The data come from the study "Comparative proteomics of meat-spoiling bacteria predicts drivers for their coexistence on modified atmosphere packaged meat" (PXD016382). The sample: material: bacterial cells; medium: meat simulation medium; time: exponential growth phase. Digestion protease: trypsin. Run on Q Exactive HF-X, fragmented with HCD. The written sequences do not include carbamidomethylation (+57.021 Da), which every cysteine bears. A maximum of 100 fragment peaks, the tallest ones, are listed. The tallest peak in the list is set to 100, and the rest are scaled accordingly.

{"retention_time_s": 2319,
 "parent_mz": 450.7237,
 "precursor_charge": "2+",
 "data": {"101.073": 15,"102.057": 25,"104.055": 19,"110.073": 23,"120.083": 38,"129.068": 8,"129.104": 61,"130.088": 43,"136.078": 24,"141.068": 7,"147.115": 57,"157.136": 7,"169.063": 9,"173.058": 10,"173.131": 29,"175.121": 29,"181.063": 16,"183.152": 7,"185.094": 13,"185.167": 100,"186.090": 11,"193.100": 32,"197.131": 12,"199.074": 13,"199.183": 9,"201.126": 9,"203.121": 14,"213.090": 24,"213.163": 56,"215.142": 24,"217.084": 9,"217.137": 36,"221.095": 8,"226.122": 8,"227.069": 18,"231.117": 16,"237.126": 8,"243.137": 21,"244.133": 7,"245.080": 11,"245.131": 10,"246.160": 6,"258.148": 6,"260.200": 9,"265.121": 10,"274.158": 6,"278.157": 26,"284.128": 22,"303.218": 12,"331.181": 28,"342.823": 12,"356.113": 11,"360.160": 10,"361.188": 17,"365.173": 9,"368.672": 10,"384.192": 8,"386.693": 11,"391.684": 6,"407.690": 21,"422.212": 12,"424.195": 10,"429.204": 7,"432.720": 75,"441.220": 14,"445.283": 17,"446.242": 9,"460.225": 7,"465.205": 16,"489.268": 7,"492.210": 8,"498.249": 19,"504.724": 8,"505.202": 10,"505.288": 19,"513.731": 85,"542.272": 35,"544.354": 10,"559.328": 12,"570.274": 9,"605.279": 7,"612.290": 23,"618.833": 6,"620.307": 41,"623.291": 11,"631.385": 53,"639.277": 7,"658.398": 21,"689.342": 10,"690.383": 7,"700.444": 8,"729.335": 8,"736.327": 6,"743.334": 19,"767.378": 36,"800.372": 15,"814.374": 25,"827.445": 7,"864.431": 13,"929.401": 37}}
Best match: GAT(-18.01)FTYMK
Estimated probability: 90%
PTMs: dehydration on T3 | Calculated monoisotopic mass: 899.4211 Da | Mass error: +13.0 ppm | Share of listed intensity explained: 22% | Observed mass: 899.433 Da
Fragment ions:
mz,ion
101.073,a2+
104.055,Imm-M
120.083,Imm-F
129.068,b2+
129.104,y1-H2O+
130.088,y1-NH3+
136.078,Imm-Y
147.115,y1+
278.157,y2+
386.693,y6++
422.212,y7++
424.195,y3-NH3+
441.220,y3+
460.225,b5+
542.272,y4+
605.279,b6-H2O+
623.291,b6+
689.342,y5+
736.327,b7-H2O+